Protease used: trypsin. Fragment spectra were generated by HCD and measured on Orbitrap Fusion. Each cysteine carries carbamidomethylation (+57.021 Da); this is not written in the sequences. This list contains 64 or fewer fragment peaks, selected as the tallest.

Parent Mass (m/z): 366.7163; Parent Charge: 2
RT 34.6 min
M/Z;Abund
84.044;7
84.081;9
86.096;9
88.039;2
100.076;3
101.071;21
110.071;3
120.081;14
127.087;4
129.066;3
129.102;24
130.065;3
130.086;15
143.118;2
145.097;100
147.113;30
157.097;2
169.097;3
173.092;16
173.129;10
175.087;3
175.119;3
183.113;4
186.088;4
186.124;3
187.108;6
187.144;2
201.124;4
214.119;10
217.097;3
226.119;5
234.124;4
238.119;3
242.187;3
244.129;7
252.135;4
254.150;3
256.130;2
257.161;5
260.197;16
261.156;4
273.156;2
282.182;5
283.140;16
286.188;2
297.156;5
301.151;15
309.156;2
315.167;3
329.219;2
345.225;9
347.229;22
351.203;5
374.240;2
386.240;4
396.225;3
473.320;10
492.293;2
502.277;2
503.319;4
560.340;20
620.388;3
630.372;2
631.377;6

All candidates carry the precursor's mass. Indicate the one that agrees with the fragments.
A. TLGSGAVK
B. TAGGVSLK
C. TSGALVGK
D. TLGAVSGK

Choice B (TAGGVSLK). Matches among the b and y ions: 3 for A, 7 for B, 2 for C and 2 for D.

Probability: 99%
Annotation: 145.097 is a2, 147.113 is y1, 129.102 is y1-H2O, 347.229 is y3, 101.071 is int AG-CO, 560.340 is y6, 260.197 is y2, 173.092 is b2, 130.086 is y1-NH3, 301.151 is int GGVS, 173.129 is int SL-CO, 214.119 is int GGV, 86.096 is immonium L/I, 84.081 is immonium K-NH3, 244.129 is int GVS, 187.108 is int VS, 631.377 is y7, 226.119 is int GVS-H2O, 503.319 is y5, 186.088 is int AGG, 183.113 is int SL-H2O, 201.124 is int SL, 129.066 is int AG, 242.187 is y2-H2O, 169.097 is int VS-H2O, 157.097 is int GV, 329.219 is y3-H2O